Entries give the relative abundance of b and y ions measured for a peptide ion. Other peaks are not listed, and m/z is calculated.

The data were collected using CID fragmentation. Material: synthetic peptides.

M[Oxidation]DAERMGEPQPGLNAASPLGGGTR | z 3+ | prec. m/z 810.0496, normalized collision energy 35
Mz:276.167 | RelativeIntensity:1 | assignment:y2,
Mz:329.188 | RelativeIntensity:2 | assignment:y7^2+,
Mz:334.107 | RelativeIntensity:1 | assignment:b3,
Mz:372.704 | RelativeIntensity:3 | assignment:y8^2+,
Mz:390.210 | RelativeIntensity:2 | assignment:y4,
Mz:408.222 | RelativeIntensity:1 | assignment:y9^2+,
Mz:443.741 | RelativeIntensity:1 | assignment:y10^2+,
Mz:447.231 | RelativeIntensity:5 | assignment:y5,
Mz:463.149 | RelativeIntensity:2 | assignment:b4,
Mz:468.681 | RelativeIntensity:3 | assignment:b8^2+,
Mz:500.762 | RelativeIntensity:2 | assignment:y11^2+,
Mz:517.208 | RelativeIntensity:3 | assignment:b9^2+,
Mz:557.304 | RelativeIntensity:3 | assignment:y12^2+,
Mz:560.315 | RelativeIntensity:3 | assignment:y6,
Mz:581.237 | RelativeIntensity:21 | assignment:b10^2+,
Mz:585.815 | RelativeIntensity:2 | assignment:y13^2+,
Mz:619.250 | RelativeIntensity:3 | assignment:b5,
Mz:629.763 | RelativeIntensity:4 | assignment:b11^2+,
Mz:634.341 | RelativeIntensity:100 | assignment:y14^2+,
Mz:657.368 | RelativeIntensity:36 | assignment:y7,
Mz:658.274 | RelativeIntensity:23 | assignment:b12^2+,
Mz:698.371 | RelativeIntensity:5 | assignment:y15^2+,
Mz:714.816 | RelativeIntensity:43 | assignment:b13^2+,
Mz:744.400 | RelativeIntensity:43 | assignment:y8,
Mz:746.897 | RelativeIntensity:56 | assignment:y16^2+,
Mz:750.291 | RelativeIntensity:8 | assignment:b6,
Mz:771.837 | RelativeIntensity:20 | assignment:b14^2+,
Mz:815.437 | RelativeIntensity:7 | assignment:y9,
Mz:839.929 | RelativeIntensity:4 | assignment:y18^2+,
Mz:842.875 | RelativeIntensity:37 | assignment:b16^2+,
Mz:886.474 | RelativeIntensity:52 | assignment:y10,
Mz:905.449 | RelativeIntensity:6 | assignment:y19^2+,
Mz:936.355 | RelativeIntensity:46 | assignment:b8,
Mz:983.500 | RelativeIntensity:7 | assignment:y20^2+,
Mz:991.459 | RelativeIntensity:7 | assignment:b19^2+,
Mz:1000.517 | RelativeIntensity:30 | assignment:y11,
Mz:1019.970 | RelativeIntensity:10 | assignment:b20^2+,
Mz:1033.408 | RelativeIntensity:3 | assignment:b9,
Mz:1048.021 | RelativeIntensity:3 | assignment:y21^2+,
Mz:1048.480 | RelativeIntensity:7 | assignment:b21^2+,
Mz:1076.991 | RelativeIntensity:3 | assignment:b22^2+,
Mz:1083.540 | RelativeIntensity:7 | assignment:y22^2+,
Mz:1113.601 | RelativeIntensity:4 | assignment:y12,
Mz:1127.515 | RelativeIntensity:4 | assignment:b23^2+,
Mz:1141.053 | RelativeIntensity:3 | assignment:y23^2+,
Mz:1161.466 | RelativeIntensity:51 | assignment:b10,
Mz:1170.623 | RelativeIntensity:4 | assignment:y13,
Mz:1267.675 | RelativeIntensity:17 | assignment:y14,
Mz:1315.541 | RelativeIntensity:1 | assignment:b12,
Mz:1428.625 | RelativeIntensity:2 | assignment:b13

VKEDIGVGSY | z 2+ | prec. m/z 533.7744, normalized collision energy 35
Mz:182.081 | RelativeIntensity:40 | assignment:y1,
Mz:228.171 | RelativeIntensity:11 | assignment:b2,
Mz:269.113 | RelativeIntensity:11 | assignment:y2,
Mz:326.135 | RelativeIntensity:44 | assignment:y3,
Mz:357.213 | RelativeIntensity:5 | assignment:b3,
Mz:425.203 | RelativeIntensity:6 | assignment:y4,
Mz:443.237 | RelativeIntensity:8 | assignment:b9^2+,
Mz:472.240 | RelativeIntensity:11 | assignment:b4,
Mz:482.225 | RelativeIntensity:57 | assignment:y5,
Mz:585.324 | RelativeIntensity:61 | assignment:b5,
Mz:595.309 | RelativeIntensity:11 | assignment:y6,
Mz:642.346 | RelativeIntensity:7 | assignment:b6,
Mz:710.336 | RelativeIntensity:5 | assignment:y7,
Mz:741.414 | RelativeIntensity:100 | assignment:b7,
Mz:798.436 | RelativeIntensity:11 | assignment:b8,
Mz:839.378 | RelativeIntensity:29 | assignment:y8,
Mz:885.468 | RelativeIntensity:31 | assignment:b9,
Mz:967.473 | RelativeIntensity:3 | assignment:y9

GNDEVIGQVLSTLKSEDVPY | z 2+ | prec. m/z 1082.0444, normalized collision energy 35
Mz:378.202 | RelativeIntensity:2 | assignment:y3,
Mz:515.210 | RelativeIntensity:1 | assignment:b5,
Mz:628.294 | RelativeIntensity:2 | assignment:b6,
Mz:771.412 | RelativeIntensity:1 | assignment:b15^2+,
Mz:813.374 | RelativeIntensity:3 | assignment:b8,
Mz:837.399 | RelativeIntensity:13 | assignment:y7,
Mz:893.447 | RelativeIntensity:8 | assignment:b17^2+,
Mz:912.442 | RelativeIntensity:5 | assignment:b9,
Mz:942.981 | RelativeIntensity:52 | assignment:b18^2+,
Mz:950.483 | RelativeIntensity:5 | assignment:y8,
Mz:991.507 | RelativeIntensity:6 | assignment:b19^2+,
Mz:996.512 | RelativeIntensity:2 | assignment:y18^2+,
Mz:1025.526 | RelativeIntensity:10 | assignment:b10,
Mz:1051.531 | RelativeIntensity:8 | assignment:y9,
Mz:1053.534 | RelativeIntensity:2 | assignment:y19^2+,
Mz:1112.558 | RelativeIntensity:3 | assignment:b11,
Mz:1138.563 | RelativeIntensity:12 | assignment:y10,
Mz:1213.606 | RelativeIntensity:2 | assignment:b12,
Mz:1251.647 | RelativeIntensity:7 | assignment:y11,
Mz:1326.690 | RelativeIntensity:6 | assignment:b13,
Mz:1350.715 | RelativeIntensity:2 | assignment:y12,
Mz:1454.785 | RelativeIntensity:3 | assignment:b14,
Mz:1478.774 | RelativeIntensity:1 | assignment:y13,
Mz:1535.795 | RelativeIntensity:6 | assignment:y14,
Mz:1541.817 | RelativeIntensity:2 | assignment:b15,
Mz:1648.879 | RelativeIntensity:2 | assignment:y15,
Mz:1670.859 | RelativeIntensity:2 | assignment:b16,
Mz:1785.886 | RelativeIntensity:7 | assignment:b17,
Mz:1884.955 | RelativeIntensity:100 | assignment:b18

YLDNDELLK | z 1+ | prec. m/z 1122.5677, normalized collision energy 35
Mz:373.281 | RelativeIntensity:10 | assignment:y3,
Mz:392.182 | RelativeIntensity:6 | assignment:b3,
Mz:502.324 | RelativeIntensity:41 | assignment:y4,
Mz:506.225 | RelativeIntensity:7 | assignment:b4,
Mz:617.350 | RelativeIntensity:15 | assignment:y5,
Mz:621.251 | RelativeIntensity:18 | assignment:b5,
Mz:731.393 | RelativeIntensity:100 | assignment:y6,
Mz:750.294 | RelativeIntensity:23 | assignment:b6,
Mz:846.420 | RelativeIntensity:93 | assignment:y7,
Mz:863.378 | RelativeIntensity:32 | assignment:b7,
Mz:959.504 | RelativeIntensity:31 | assignment:y8,
Mz:976.462 | RelativeIntensity:17 | assignment:b8

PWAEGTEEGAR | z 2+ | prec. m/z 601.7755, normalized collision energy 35
Mz:284.139 | RelativeIntensity:34 | assignment:b2,
Mz:303.178 | RelativeIntensity:5 | assignment:y3,
Mz:355.176 | RelativeIntensity:13 | assignment:b3,
Mz:432.220 | RelativeIntensity:7 | assignment:y4,
Mz:484.219 | RelativeIntensity:14 | assignment:b4,
Mz:541.241 | RelativeIntensity:2 | assignment:b5,
Mz:553.249 | RelativeIntensity:8 | assignment:y10^2+,
Mz:561.263 | RelativeIntensity:6 | assignment:y5,
Mz:642.288 | RelativeIntensity:1 | assignment:b6,
Mz:662.310 | RelativeIntensity:7 | assignment:y6,
Mz:719.332 | RelativeIntensity:41 | assignment:y7,
Mz:771.331 | RelativeIntensity:2 | assignment:b7,
Mz:848.374 | RelativeIntensity:33 | assignment:y8,
Mz:900.373 | RelativeIntensity:2 | assignment:b8,
Mz:919.412 | RelativeIntensity:100 | assignment:y9,
Mz:1105.491 | RelativeIntensity:10 | assignment:y10